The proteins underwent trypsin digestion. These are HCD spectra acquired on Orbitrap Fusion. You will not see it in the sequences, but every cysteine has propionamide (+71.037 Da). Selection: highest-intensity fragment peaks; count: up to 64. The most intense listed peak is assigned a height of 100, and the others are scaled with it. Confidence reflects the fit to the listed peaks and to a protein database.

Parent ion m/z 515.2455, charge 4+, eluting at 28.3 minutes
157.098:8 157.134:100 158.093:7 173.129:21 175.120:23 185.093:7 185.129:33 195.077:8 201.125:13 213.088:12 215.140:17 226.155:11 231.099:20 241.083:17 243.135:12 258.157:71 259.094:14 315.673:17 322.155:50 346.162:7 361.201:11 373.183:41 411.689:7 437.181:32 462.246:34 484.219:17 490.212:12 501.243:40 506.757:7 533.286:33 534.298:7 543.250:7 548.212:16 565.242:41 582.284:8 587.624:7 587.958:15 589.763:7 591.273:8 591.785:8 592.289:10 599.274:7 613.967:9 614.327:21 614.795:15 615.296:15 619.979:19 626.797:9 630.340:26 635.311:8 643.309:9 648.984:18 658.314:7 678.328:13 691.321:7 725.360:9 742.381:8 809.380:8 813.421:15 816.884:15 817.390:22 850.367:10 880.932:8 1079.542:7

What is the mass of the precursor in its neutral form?
The calculation (m/z − 1.00728) × 4 returns 2056.953 Da.

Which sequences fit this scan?
* ALEEETKNHEAQIQDM[Oxidation]R, 99%

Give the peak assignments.
a2 at 157.134 | y1-NH3 at 158.093 | y1 at 175.120 | b2 at 185.129 | y2-CH4SO at 258.157 | y2 at 322.155 | y3-CH4SO at 373.183 | y3 at 437.181 | y4-CH4SO at 501.243 | y4-NH3 at 548.212 | y4 at 565.242 | b10^2+ at 591.273 | y5-CH4SO at 614.327 | b11^2+ at 626.797 | y5 at 678.328 | y7-CH4SO at 813.421

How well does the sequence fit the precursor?
Computed m/z 515.2444, giving +2.2 ppm error.

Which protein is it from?
Myosin-10 (MYH10, P35580), residues 1182 to 1198.

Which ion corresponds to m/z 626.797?
What appears at m/z 626.797 is b11^2+, namely the first 11 residues (ALEEETKNHEA), charge 2+.

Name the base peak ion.
That's a2 at m/z 157.134, in other words the first 2 residues (AL), charge 1+, minus CO.